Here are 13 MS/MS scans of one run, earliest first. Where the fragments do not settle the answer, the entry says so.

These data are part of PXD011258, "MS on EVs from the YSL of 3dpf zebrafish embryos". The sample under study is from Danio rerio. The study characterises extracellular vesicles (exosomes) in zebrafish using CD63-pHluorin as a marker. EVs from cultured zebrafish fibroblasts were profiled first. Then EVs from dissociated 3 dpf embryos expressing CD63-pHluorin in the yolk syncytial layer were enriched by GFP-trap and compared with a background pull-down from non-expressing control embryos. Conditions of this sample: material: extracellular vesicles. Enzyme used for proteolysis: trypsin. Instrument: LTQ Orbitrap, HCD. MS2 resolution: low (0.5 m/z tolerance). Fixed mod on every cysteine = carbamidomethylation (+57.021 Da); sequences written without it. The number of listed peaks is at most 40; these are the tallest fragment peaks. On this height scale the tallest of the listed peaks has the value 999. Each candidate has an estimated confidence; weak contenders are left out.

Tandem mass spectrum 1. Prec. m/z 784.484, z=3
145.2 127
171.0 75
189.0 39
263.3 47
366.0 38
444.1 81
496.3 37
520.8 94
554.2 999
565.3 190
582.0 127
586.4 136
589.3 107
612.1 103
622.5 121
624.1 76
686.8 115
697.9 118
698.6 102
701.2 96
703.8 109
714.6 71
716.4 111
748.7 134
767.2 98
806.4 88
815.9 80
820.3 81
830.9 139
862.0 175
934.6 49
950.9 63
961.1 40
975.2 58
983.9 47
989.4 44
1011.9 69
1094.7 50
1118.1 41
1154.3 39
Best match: unknown

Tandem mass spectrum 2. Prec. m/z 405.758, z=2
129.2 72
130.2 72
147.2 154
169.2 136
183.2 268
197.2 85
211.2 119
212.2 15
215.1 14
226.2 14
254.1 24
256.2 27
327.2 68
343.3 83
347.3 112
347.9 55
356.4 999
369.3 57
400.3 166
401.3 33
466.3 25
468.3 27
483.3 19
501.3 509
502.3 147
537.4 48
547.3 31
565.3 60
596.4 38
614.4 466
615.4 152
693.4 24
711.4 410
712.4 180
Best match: VPLTGPVK, probability 0.98
Modified residues: none
Chemical formula: C38H67N9O10
Protein's organism: Danio rerio
Peak labels:
y1	147.2
y3	343.3
y4	400.3
y5	501.3
y6	614.4
y7	711.4
y7²⁺	356.4
b2	197.2
b5	468.3
b6	565.3
y1-H2O	129.2
y5-H2O	483.3
y6-H2O	596.4
y7-H2O	693.4
y7-H2O²⁺	347.3
b6-H2O	547.3
a2	169.2
a6	537.4
y4 iso1	401.3
y5 iso1	502.3
y6 iso1	615.4
y7 iso1	712.4

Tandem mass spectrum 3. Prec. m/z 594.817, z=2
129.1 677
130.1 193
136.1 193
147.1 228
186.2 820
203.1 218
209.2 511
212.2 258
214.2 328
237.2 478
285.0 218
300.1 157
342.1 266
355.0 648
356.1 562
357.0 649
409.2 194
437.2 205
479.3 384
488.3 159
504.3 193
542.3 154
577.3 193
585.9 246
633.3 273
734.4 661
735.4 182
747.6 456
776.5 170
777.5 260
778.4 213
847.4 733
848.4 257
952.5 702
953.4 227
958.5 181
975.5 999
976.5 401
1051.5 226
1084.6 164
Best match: HVAEVLEYTK, probability 0.85 or NVQLTESEIR, probability 0.05
More than one peptide fits the precursor and some of the fragments.
Modified residues: none
Chemical formula: C54H85N13O17
Peak labels under the best match:
y1	147.1
y8	952.5
y9	1051.5
b2	237.2
b4	437.2
y1-H2O	129.1
a2	209.2
a4	409.2
prec-H2O²⁺	585.9
imm Y	136.1
y8 iso1	953.4

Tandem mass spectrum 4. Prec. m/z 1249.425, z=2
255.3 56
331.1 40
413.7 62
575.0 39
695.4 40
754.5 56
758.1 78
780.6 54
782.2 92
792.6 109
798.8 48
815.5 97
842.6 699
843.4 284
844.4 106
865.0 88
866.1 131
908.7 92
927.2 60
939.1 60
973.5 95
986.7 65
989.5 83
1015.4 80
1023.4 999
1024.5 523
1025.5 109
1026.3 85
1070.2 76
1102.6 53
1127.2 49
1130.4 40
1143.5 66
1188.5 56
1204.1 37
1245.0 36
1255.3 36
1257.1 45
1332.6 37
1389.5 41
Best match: unidentified

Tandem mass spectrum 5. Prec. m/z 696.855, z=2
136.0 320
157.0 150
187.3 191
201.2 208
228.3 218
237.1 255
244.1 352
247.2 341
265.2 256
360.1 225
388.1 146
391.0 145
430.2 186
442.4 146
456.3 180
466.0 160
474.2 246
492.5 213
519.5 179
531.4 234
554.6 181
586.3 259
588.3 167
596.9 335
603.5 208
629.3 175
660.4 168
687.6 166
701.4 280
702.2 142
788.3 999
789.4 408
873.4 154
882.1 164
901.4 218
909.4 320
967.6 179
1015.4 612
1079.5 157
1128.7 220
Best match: YTNLIQGWQNR, probability 0.40 or YTNLLQGWQNR, probability 0.40 or YTLNIQGWQNR, probability 0.05
Peak labels under the best match:
y4	603.5
y5	660.4
y6	788.3
y7	901.4
y9	1128.7
b2	265.2
b4	492.5
y1-H2O	157.0
y4-NH3	586.3
b2-H2O	247.2
b4-H2O	474.2
b5-NH3	588.3
a2	237.1
y6 iso1	789.4

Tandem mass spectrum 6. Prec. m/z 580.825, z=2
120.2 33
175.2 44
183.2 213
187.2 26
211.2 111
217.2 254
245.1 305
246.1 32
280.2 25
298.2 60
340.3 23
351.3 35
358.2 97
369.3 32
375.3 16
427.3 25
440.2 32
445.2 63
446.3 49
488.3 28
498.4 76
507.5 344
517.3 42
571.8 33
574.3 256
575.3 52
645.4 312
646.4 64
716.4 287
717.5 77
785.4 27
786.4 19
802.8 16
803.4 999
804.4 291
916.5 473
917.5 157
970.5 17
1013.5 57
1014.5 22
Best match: no peptide assigned

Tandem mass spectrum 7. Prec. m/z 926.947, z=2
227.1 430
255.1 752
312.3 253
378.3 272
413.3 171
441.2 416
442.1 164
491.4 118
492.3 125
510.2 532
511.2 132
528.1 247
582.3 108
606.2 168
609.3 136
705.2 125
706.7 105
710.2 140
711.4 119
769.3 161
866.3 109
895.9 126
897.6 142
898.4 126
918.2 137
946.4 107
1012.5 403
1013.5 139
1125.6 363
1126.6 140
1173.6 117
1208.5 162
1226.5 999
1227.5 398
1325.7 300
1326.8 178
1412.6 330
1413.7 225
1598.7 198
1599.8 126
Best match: no peptide assigned

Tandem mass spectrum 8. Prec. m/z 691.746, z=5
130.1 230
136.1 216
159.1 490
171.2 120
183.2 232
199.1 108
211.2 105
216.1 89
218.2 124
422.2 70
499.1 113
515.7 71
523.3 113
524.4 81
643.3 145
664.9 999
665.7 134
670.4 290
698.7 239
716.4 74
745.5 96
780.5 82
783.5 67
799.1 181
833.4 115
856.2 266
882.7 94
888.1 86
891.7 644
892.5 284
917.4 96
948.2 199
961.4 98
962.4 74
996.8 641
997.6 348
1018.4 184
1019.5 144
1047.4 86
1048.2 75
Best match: none found

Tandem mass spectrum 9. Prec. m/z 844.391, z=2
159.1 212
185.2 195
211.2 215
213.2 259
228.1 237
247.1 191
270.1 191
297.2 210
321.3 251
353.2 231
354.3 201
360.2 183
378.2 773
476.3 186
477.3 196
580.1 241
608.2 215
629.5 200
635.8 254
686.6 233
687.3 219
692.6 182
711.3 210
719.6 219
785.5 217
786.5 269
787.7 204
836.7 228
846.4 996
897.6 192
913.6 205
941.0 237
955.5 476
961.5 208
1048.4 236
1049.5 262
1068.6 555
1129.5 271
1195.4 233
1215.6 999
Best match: no confident match

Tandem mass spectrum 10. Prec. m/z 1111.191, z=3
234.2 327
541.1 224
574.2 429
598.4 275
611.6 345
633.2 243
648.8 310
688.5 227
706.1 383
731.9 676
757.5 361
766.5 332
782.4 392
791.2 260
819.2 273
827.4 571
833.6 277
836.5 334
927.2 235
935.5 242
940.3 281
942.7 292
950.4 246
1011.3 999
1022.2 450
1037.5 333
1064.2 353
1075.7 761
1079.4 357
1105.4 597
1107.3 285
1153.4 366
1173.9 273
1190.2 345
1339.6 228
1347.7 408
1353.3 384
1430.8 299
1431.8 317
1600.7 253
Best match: unassigned

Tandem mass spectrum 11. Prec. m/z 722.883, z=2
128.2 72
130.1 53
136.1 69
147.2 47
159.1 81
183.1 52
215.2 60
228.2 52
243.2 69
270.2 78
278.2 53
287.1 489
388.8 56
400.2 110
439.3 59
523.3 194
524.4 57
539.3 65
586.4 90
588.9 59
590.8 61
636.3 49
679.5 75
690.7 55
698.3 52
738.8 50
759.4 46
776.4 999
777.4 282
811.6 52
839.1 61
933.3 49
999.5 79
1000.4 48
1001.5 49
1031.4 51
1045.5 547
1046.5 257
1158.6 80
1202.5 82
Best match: TGQLPGDPPLFFR, probability 0.90
Modified residues: none
Chemical formula: C68H101N17O18
Protein's organism: Danio rerio
Peak labels:
y5	679.5
y6	776.4
y6²⁺	388.8
y9	1045.5
y9²⁺	523.3
y10	1158.6
b2	159.1
b3	287.1
b4	400.2
y6-NH3	759.4
b3-NH3	270.2
y6 iso1	777.4
y9 iso1	1046.5

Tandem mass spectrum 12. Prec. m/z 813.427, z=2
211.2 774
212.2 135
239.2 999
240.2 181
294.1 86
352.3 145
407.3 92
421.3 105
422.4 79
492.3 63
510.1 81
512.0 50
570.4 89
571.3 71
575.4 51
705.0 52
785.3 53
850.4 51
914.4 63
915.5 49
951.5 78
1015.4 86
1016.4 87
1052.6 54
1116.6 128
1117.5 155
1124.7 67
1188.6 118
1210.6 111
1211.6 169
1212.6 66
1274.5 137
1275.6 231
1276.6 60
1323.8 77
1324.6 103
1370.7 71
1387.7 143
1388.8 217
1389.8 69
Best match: no confident match

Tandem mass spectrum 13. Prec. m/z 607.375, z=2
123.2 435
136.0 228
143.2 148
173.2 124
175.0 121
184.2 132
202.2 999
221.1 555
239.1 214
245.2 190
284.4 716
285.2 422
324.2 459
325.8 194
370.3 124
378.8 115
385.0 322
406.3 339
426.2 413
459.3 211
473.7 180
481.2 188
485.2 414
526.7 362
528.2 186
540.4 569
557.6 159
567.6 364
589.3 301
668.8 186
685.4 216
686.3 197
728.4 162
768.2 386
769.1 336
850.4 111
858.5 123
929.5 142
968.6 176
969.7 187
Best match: not identified